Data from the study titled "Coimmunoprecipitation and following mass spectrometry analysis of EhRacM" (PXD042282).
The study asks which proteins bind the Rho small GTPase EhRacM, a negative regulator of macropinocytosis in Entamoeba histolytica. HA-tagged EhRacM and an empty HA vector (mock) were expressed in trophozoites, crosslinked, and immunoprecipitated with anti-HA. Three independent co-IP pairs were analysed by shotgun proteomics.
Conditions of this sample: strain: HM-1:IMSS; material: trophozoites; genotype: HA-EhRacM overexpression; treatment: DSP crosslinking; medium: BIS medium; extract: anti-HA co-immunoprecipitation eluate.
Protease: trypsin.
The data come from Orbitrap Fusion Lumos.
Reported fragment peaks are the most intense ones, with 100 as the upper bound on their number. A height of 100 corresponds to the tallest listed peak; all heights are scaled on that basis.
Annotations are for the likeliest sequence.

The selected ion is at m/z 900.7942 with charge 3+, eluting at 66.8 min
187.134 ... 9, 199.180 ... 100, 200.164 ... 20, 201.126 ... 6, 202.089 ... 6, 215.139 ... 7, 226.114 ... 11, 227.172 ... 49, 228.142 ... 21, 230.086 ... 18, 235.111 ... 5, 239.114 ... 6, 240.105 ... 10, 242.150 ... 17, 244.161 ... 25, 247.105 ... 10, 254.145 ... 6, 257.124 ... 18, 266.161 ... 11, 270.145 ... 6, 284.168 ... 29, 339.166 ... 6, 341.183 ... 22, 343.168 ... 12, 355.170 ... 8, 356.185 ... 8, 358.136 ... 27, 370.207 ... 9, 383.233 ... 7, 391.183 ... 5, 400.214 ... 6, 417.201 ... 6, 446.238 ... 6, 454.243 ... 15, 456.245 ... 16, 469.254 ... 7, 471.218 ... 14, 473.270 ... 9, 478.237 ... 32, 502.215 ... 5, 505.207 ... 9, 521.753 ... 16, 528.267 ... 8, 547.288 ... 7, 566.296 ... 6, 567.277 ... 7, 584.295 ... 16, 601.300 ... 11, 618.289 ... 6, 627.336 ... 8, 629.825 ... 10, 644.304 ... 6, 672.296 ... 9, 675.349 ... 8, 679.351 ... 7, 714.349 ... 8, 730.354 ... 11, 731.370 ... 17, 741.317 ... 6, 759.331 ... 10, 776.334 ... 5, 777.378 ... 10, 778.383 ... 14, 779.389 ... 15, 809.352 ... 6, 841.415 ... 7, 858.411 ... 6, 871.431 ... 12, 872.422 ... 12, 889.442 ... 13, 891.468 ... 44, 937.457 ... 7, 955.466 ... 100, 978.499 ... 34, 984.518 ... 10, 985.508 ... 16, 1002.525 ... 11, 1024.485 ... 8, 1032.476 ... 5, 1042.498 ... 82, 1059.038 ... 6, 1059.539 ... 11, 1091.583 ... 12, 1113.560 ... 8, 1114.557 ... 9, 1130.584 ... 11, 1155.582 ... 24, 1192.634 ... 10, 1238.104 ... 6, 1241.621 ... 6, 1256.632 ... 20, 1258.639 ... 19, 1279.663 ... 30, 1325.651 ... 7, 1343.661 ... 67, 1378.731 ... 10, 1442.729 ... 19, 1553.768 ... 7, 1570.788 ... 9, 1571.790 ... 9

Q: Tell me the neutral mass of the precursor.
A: First m/z − 1.00728, then × 3: 2699.361 Da.

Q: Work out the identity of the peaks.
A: {"y2 +HK": 284.17, "y6": 730.35, "y7 +Q": 858.41, "y8 +P": 955.47, "y8^2": 478.24, "y9 +S": 1042.50, "y9^2": 521.75, "y10 +L": 1155.58, "y11 +T": 1256.63, "y12 +S": 1343.66, "y13 +V": 1442.73, "y14 +Q": 1570.79, "y18^2": 985.51, "y19^2 +F": 1059.04, "b4": 456.25, "b6 +QF": 731.37, "b8 +GT": 889.44, "b9 +L": 1002.53, "b10 +Q": 1130.58, "b11 +Q": 1258.64, "y2-H2O": 266.16, "y8-CH4SO": 891.47, "y8-H2O": 937.46, "y8-CH4SO^2": 446.24, "y9-CH4SO": 978.50, "y9-H2O": 1024.49, "y10-CH4SO": 1091.58, "y11-CH4SO": 1192.63, "y12-CH4SO": 1279.66, "y12-H2O": 1325.65, "y13-CH4SO": 1378.73, "y14-NH3": 1553.77, "y14-NH3^2": 777.38, "y15-NH3^2": 841.42, "y20-NH3^2": 1114.56, "b5-H2O": 566.30, "b5-NH3": 567.28, "b6-NH3": 714.35, "b8-H2O": 871.43, "b8-NH3": 872.42, "b9-H2O": 984.52, "b10-NH3": 1113.56, "b11-NH3": 1241.62, "a2": 199.18, "int. TL": 215.14, "int. LQ": 242.15, "int. QQ": 257.12, "int. NDQ": 358.14, "int. LQQ": 370.21, "int. LNDQ": 471.22, "int. NDQF": 505.21, "y19^2 13C": 1059.54, "y14 13C": 1571.79}

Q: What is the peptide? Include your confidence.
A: LLNDQFGTLQQVSTLSPQEM(ox)AVHK [99%]

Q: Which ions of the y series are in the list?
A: y2, y6, y7, y8, y9, y10, y11, y12, y13, y14, y18 and y19.

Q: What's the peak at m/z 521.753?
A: The annotation at m/z 521.753 is y9^2, which stands for the last 9 residues (SPQEMAVHK), charge 2+.

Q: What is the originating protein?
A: Glycosyltransferase, putative (EHI_085980, C4M353), residues 13 to 36.